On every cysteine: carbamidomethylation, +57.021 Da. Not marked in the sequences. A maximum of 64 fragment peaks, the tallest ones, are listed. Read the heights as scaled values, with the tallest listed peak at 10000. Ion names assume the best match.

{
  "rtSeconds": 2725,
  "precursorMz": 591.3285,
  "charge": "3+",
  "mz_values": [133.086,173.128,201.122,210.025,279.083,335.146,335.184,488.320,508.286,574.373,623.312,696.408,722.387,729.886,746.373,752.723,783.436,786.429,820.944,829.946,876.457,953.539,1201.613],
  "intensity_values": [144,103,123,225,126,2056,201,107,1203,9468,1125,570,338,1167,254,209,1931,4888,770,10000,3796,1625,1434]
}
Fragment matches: y4 (508.286), y5 (623.312), y6 (722.387), y8 (876.457), y11 (1201.613), y13++ (729.886), y14++ (786.429), y15++ (829.946), b2 (201.122), b9 (953.539), y15-H2O++ (820.944), a2 (173.128)
Peptide: ISLTRPLDGPVDVAYR
Probability: 98%
PTMs: none; Chemical formula: C79H130N22O24; Calculated mass: 1770.9628 Da; Error: +0.5 ppm; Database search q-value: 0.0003; Source protein: Conserved secreted protein, putative RTX toxin (CMN_02136, A0AAI9EJR6); Residues: 779-794; Residues the ladder does not order: T4-R5, P6-D8, V13-R16

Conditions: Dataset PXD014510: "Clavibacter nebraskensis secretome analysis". The biological source of the sample is Clavibacter nebraskensis NCPPB 2581. Recorded for this sample: material: bacterial secretome; strain: DOAB232 (weakly aggressive); medium: tomato xylem sap (non-host). The sample was digested using trypsin. Mass spectrometer: Q Exactive.